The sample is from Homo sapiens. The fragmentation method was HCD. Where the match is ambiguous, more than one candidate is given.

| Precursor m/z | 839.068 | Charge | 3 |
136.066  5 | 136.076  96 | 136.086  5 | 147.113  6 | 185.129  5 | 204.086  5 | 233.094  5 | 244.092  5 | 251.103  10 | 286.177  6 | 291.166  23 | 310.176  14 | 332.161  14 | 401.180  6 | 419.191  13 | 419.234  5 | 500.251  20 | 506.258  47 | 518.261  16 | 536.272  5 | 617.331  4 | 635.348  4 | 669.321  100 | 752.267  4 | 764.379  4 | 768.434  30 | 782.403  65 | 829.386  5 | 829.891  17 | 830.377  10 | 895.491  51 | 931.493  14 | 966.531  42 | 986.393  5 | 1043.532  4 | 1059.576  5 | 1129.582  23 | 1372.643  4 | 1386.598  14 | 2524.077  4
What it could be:
1. YSVSVVETDYDQYALLYSQGSK - 99%
PTMs: none; Bonds covered: 12 of 21; From protein: Prostaglandin-H2 D-isomerase (PTGDS, P41222); Location: 116-137; Species: Homo sapiens; Order taken from the database: Y1-S2, V3-V5, T8-Q12, S18-Q19, G20-S21
Peak labels: y6 (669.321), imm(Y) (136.076), y7 (782.403), y8 (895.491), y5 (506.258), y9 (966.531), y3 (291.166), y10 (1129.582), b5-18 (518.261), b12 (1386.598), b3-18 (332.161), b4-18 (419.191), b2 (251.103), y1 (147.113), int. VSV (286.177), int. DQ (244.092), b5 (536.272), int. AL (185.129), b2-18 (233.094), b6-18 (617.331), b7 (764.379), b6 (635.348)